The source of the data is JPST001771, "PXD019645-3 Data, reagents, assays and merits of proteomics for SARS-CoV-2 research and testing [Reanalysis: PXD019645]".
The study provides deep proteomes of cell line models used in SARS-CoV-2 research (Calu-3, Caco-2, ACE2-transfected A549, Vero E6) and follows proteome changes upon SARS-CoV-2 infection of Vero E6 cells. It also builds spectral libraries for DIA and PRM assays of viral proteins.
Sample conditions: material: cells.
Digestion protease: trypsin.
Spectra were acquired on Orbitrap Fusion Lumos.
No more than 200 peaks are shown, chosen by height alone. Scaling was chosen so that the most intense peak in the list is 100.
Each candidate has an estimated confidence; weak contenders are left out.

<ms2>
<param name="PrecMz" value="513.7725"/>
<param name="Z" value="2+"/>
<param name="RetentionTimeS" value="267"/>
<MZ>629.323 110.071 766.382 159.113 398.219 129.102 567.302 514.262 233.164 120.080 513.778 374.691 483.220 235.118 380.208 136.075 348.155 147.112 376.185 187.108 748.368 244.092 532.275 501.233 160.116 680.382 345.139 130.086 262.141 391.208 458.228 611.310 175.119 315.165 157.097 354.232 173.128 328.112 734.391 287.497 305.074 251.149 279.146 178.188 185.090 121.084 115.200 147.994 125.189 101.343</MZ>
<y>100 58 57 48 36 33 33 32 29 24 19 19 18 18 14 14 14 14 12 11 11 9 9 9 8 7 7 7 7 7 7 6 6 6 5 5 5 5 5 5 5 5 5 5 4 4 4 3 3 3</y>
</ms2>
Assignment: FIHPGVNDK (0.99)
Modifications: none; Chemical formula: C47H71N13O13; Explained intensity: 65%; Bond coverage: 6 of 8; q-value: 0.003; Neutral mass: 1025.530 Da
Fragment matches:
y1 147.112
y2 262.141
y3 376.185
y5 532.275
y6 629.323
y6 2+ 315.165
y7 766.382
b3 398.219
y1-H2O 129.102
y1-NH3 130.086
y4-NH3 458.228
y6-H2O 611.310
b3-H2O 380.208
b7-NH3 748.368
b7-NH3 2+ 374.691
a2 233.164
internal GV 157.097
internal HP 235.118
internal IH 251.149
internal HPGV 391.208
internal PGVND 483.220
immonium H 110.071
immonium F 120.080
immonium F 13C 121.084